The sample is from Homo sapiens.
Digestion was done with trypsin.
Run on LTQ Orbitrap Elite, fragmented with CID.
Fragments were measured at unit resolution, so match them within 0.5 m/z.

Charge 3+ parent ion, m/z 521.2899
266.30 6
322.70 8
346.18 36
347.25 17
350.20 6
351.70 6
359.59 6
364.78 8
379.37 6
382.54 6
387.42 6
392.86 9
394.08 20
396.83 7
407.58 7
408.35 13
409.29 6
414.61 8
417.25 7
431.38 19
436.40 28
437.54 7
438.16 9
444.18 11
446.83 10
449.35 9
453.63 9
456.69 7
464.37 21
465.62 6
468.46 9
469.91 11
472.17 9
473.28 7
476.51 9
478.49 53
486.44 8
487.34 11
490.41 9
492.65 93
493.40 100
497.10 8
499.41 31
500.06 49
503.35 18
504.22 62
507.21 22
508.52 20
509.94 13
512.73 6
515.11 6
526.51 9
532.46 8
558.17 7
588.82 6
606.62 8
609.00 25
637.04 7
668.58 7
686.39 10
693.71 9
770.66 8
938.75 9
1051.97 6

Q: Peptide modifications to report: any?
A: Modifications to report: none.

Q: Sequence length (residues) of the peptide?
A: 14 residues in total.

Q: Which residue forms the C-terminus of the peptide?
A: Arginine, i.e. R.

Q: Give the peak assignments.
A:
493.40 → y4
478.49 → b9^2
346.18 → y3
609.00 → b11^2
469.91 → b9-H2O^2
453.63 → y8^2
526.51 → b10-H2O^2
497.10 → y9^2
396.83 → y7^2
668.58 → y12^2

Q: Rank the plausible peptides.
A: LLLDDSLVSIFGNR
Certainty: 0.99

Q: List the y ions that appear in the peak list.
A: y3, y4, y7, y8, y9 and y12.